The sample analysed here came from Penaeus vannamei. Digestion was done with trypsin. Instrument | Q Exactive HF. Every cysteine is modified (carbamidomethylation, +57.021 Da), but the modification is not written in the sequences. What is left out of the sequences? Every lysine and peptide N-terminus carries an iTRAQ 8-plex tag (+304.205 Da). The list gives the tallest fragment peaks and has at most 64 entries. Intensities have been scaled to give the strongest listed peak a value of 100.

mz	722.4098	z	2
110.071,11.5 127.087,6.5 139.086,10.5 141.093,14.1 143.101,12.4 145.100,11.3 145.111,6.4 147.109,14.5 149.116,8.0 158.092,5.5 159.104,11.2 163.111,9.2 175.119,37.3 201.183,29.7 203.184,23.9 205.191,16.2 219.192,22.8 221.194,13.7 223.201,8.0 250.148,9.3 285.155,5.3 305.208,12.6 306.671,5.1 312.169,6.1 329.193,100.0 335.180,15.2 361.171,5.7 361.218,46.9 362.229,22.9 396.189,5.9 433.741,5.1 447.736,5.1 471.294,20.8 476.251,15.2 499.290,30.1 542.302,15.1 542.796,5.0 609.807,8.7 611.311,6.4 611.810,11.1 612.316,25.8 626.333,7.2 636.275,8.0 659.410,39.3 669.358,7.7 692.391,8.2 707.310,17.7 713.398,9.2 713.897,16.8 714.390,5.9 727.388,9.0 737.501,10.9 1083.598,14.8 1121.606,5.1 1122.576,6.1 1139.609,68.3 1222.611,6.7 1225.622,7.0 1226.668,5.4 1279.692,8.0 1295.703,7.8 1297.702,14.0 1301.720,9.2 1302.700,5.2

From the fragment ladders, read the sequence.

The precursor ion at m/z 722.4098 carries charge 2+, so its neutral mass is 1442.805 Da.

Here is the y series, read from the C-terminus and starting from water plus a proton (19.018):
y1 175.119: +156.101 = R
y? 361.218: +186.099 = a gap, perhaps W, or S + V
y? 476.251: +115.033 = D
y? 636.275: +160.024 = C(+57.02)
y? 707.310: +71.035 = A
What is left from the last y ion to MH+: 736.50 = K(+304.21) with the terminal +304.21

b series, read from the N-terminus, beginning at a proton (1.007):
b1 737.501: +736.494 = K(+304.21) with the terminal +304.21
b? 1083.598: +346.097 = a gap, perhaps C(+57.02) + W
From the final b ion to the whole peptide (MH+ minus water): 342.20 = an unread stretch

Result: KACD<186.099>R, incomplete where a mass is shown.

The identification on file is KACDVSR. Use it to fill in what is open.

The gap of 186.099 is VS, calculated 186.100.
Whole peptide: calculated 1442.813 Da, measured 1442.805.

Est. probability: 0.95
Labelled peaks:
175.12: y1+
361.22: y3+
476.25: y4+
636.28: y5+
707.31: y6+
737.50: b1+
1083.60: b4+
542.30: b4++
158.09: y1-NH3+
713.40: precursor-H2O++
713.90: precursor-NH3++